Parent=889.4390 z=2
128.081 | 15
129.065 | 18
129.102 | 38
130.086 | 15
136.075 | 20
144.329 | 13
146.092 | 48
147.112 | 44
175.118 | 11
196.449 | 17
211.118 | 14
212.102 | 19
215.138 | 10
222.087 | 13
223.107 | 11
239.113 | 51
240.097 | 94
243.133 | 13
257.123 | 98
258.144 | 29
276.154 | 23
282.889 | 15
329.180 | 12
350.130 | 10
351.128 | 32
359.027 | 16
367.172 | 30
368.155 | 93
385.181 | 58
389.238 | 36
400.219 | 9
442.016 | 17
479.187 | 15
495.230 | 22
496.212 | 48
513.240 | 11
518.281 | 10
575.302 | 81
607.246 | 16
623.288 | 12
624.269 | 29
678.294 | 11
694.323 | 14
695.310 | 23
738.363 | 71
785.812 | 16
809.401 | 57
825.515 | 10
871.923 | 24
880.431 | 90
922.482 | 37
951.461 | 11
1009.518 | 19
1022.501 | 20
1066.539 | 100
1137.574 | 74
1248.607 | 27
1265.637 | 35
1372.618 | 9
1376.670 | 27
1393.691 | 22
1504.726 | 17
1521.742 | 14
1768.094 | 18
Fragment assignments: {"147.112": "y1", "276.154": "y2", "389.238": "y3", "1393.691": "y12", "1521.742": "y13", "257.123": "b2", "385.181": "b3", "129.102": "y1-H2O", "130.086": "y1-NH3", "258.144": "y2-H2O", "1504.726": "y13-NH3", "239.113": "b2-H2O", "240.097": "b2-NH3", "367.172": "b3-H2O", "368.155": "b3-NH3", "880.431": "precursor-H2O^2", "329.180": "int. TNI"}
Proposed peptide: QQQTDMETNITVIEK [0.90]
PTMs: none; Chemical formula: C73H124N20O29S; Precursor mass error: +4.0 ppm; Share of listed intensity explained: 40%; Protein: Ig-like domain-containing protein (A0A671TL08); Taxon: Sparus aurata; Neutral mass: 1776.863 Da; Residues the ladder does not order: T4-V12

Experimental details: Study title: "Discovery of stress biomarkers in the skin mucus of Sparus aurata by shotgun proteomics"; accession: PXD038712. The sample originates from Sparus aurata. Recorded for this sample: material: skin mucus; treatment: hypoxia. Protease used: trypsin. The instrument was Q Exactive.